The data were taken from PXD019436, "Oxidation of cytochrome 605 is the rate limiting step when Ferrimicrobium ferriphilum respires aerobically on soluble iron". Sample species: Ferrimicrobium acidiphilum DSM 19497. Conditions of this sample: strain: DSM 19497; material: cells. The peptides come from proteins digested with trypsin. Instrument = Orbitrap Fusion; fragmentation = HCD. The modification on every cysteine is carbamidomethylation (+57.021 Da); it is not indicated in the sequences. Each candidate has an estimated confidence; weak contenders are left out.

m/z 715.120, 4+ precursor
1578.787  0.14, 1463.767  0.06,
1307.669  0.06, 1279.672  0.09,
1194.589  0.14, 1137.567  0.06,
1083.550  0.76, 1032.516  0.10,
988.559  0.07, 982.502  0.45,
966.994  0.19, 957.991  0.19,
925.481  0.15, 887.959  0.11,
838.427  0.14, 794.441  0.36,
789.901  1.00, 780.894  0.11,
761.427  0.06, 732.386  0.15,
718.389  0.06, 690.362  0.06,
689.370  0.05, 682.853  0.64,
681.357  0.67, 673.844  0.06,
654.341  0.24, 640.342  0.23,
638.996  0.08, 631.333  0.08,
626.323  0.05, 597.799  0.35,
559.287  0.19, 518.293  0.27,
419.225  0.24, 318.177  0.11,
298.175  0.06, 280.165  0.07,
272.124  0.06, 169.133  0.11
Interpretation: VTHTLHVDSFGLGVDPVTGMLYVTNGK (almost certain)
Chemical formula: C128H201N33O39S
Intensity explained: 94%
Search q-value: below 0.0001
Source protein: YncE family protein (FEAC_11740, A0A0D8FUT1)
Position in protein: 92-118
Protein's organism: Ferrimicrobium acidiphilum
Annotation:
1578.787  0.14 = b15, 1463.767  0.06 = b14,
1307.669  0.06 = b12, 1279.672  0.09 = y12,
1194.589  0.14 = b11, 1137.567  0.06 = b10,
1083.550  0.76 = y10, 1032.516  0.10 = b20 2+,
988.559  0.07 = ?, 982.502  0.45 = y9,
966.994  0.19 = b19 2+, 957.991  0.19 = b19-H2O 2+,
925.481  0.15 = y8, 887.959  0.11 = b17 2+,
838.427  0.14 = b16 2+, 794.441  0.36 = y7,
789.901  1.00 = b15 2+, 780.894  0.11 = b15-H2O 2+,
761.427  0.06 = ?, 732.386  0.15 = b14 2+,
718.389  0.06 = ?, 690.362  0.06 = ?,
689.370  0.05 = b6, 682.853  0.64 = b13 2+,
681.357  0.67 = y6, 673.844  0.06 = b13-H2O 2+,
654.341  0.24 = b12 2+, 640.342  0.23 = y12 2+,
638.996  0.08 = ?, 631.333  0.08 = y12-H2O 2+,
626.323  0.05 = ?, 597.799  0.35 = b11 2+,
559.287  0.19 = b16 3+, 518.293  0.27 = y5,
419.225  0.24 = y4, 318.177  0.11 = y3,
298.175  0.06 = internal-PVT, 280.165  0.07 = internal-PVT-H2O,
272.124  0.06 = internal-GVD, 169.133  0.11 = ?